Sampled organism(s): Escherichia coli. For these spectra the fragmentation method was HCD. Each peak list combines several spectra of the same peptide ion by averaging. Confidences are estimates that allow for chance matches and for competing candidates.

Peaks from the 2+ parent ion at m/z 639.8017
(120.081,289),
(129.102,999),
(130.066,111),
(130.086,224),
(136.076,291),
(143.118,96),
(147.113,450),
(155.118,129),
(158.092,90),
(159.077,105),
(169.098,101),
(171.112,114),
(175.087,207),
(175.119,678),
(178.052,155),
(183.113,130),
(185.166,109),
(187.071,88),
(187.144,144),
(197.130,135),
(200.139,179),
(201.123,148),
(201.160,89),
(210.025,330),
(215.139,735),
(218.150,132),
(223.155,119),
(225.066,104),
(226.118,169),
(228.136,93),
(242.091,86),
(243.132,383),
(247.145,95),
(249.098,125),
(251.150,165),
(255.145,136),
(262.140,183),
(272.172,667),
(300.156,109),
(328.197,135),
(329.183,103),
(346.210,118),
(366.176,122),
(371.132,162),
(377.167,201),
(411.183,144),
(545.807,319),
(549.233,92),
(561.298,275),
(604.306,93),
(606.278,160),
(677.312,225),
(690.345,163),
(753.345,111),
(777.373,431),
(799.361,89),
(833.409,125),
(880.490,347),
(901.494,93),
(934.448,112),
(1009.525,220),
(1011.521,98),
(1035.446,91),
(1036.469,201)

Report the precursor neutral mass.
A neutral mass of 1277.589 Da follows from (m/z − 1.00728) × 2.

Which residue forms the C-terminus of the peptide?
It is lysine (K).

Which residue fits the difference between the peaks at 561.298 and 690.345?
The peaks are 129.047 apart, matching glutamate (E) with residue mass 129.043.

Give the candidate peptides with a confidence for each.
LEGW(ox)SESGAQAK
Estimated confidence: 99%

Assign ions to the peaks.
mz,ion
129.10,y1-H2O
130.09,y1-NH3
147.11,y1
200.14,y2-H2O
201.12,y2-NH3
215.14,a2
218.15,y2
243.13,b2
300.16,b3
328.20,y3-H2O
329.18,y3-NH3
346.21,y3
561.30,y6
690.35,y7
777.37,y8
1036.47,y10

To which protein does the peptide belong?
Putative RNA-binding protein YbcJ (ybcJ, P0AAS7), residues 20 to 31.

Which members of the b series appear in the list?
b2 and b3.